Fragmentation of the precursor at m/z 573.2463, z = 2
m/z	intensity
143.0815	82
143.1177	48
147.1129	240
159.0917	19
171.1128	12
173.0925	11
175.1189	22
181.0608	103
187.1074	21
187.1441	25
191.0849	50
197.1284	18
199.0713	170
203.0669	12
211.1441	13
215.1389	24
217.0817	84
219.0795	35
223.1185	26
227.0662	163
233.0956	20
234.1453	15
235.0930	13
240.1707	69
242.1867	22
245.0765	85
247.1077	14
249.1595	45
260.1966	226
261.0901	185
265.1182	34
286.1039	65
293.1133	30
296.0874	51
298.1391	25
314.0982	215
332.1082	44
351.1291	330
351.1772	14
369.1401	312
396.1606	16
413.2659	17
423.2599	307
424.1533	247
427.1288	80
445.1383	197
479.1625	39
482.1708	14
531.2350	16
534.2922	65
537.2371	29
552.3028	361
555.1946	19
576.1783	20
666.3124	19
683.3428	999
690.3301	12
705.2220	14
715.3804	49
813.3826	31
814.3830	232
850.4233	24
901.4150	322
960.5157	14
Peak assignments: 147.1129 -> y1 +K | 260.1966 -> y2 +L | 423.2599 -> y3 +Y | 552.3028 -> y4 +E | 683.3428 -> y5 +M | 814.3830 -> y6 +M | 901.4150 -> y7 +S | 245.0765 -> b2 +ED | 332.1082 -> b3 +S | 242.1867 -> y2-H2O | 534.2922 -> y4-H2O | 666.3124 -> y5-NH3 | 227.0662 -> b2-H2O | 314.0982 -> b3-H2O | 445.1383 -> b4-H2O | 576.1783 -> b5-H2O | 705.2220 -> b6-H2O | 217.0817 -> a2 | 191.0849 -> internal SM-CO | 203.0669 -> internal DS | 219.0795 -> internal SM | 233.0956 -> internal ME-CO | 261.0901 -> internal ME | 265.1182 -> internal EY-CO | 293.1133 -> internal EY | 424.1533 -> internal MEY | 479.1625 -> internal SMME | 537.2371 -> internal MEYL | 555.1946 -> internal MMEY
Best candidate: EDSMMEYLK (99%)
PTMs: none
Precursor mass error: -0.0 ppm
Share of listed intensity explained: 70%
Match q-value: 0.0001
Taxon: Mus musculus
Observed mass: 1144.478 Da

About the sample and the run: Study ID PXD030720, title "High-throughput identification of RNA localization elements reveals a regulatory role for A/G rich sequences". This one is from Mus musculus. The study identifies RNA sequence elements in mouse 3′ UTRs that direct transcripts to neurites, using a massively parallel reporter assay in neuronal cell lines. Proteins binding the identified localization elements were found by pull-down with desthiobiotinylated RNA probes from lysates of differentiated CAD or N2a cells, followed by LC-MS/MS. Recorded for this sample: material: RNA pull-down eluate from differentiated neuronal cell lysate; extract: desthiobiotinylated RNA affinity purification. Digestion was done with trypsin. Acquisition instrument: Q Exactive HF. The software merged each recognised isotope cluster into one peak at charge 1.